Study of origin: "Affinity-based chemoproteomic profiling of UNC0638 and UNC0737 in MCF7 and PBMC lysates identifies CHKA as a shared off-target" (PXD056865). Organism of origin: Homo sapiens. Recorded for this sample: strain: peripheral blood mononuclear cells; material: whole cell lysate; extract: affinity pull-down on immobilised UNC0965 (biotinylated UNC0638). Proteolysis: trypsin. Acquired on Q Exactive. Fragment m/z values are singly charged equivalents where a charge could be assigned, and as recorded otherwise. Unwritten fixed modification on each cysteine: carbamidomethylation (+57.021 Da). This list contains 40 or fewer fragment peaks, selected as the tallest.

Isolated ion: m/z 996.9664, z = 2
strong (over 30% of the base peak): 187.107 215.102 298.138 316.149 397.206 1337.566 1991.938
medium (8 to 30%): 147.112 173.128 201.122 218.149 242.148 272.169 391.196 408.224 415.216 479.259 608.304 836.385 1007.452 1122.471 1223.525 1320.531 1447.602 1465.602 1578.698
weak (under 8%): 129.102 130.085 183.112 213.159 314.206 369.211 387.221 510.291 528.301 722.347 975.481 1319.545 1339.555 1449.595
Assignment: DVTVLQNTDGNNNEAW[Trp->Kynurenin]AK (90%)
Molecular formula: C82H129N25O33
Precursor mass error: -0.1 ppm
Matched intensity: 86%
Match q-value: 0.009
Species: Homo sapiens
Observed mass: 1991.918 Da
What each peak is: 129.102 [y1-18], 130.085 [y1-17], 147.112 [y1], 187.107 [a2], 201.122 [y2-17], 213.159 [internal VL], 215.102 [b2], 218.149 [y2], 242.148 [internal LQ], 298.138 [b3-18], 314.206 [internal TVL], 316.149 [b3], 387.221 [a4], 391.196 [y3-17], 397.206 [b4-18], 408.224 [y3], 415.216 [b4], 479.259 [y4], 510.291 [b5-18], 528.301 [b5], 608.304 [y5], 722.347 [y6], 836.385 [y7], 1007.452 [y9], 1122.471 [y10], 1223.525 [y11], 1319.545 [y12-18], 1320.531 [y12-17], 1337.566 [y12], 1447.602 [y13-18], 1578.698 [y14]